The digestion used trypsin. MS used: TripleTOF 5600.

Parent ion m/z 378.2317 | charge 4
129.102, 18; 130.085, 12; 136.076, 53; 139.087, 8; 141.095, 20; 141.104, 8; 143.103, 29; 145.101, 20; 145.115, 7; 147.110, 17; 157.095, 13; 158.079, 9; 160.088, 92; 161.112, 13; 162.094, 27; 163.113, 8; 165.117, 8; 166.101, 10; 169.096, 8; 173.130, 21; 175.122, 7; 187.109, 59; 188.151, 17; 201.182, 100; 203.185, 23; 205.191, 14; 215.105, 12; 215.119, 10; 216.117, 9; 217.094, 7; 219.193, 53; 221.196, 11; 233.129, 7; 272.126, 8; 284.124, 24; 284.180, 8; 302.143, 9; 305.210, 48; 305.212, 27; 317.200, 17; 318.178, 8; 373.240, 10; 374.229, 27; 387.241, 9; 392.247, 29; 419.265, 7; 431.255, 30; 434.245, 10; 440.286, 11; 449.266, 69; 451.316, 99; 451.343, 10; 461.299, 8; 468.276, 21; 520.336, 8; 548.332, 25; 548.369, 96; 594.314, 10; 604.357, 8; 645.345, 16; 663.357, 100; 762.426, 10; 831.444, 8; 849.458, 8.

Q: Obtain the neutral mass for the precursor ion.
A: (m/z − 1.00728) × 4 = 1508.898 Da.

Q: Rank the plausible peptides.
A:
  (itraq8)-SGVDVSLPK(itraq8): high, 99%

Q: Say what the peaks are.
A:
m/z 663.357: b4
m/z 451.316: y1
m/z 548.369: y2
m/z 449.266: b2
m/z 431.255: b2-18
m/z 392.247: b1
m/z 305.212: whole tag
m/z 548.332: b3
m/z 645.345: b4-18
m/z 762.426: b5
m/z 520.336: a3
m/z 849.458: b6
m/z 831.444: b6-18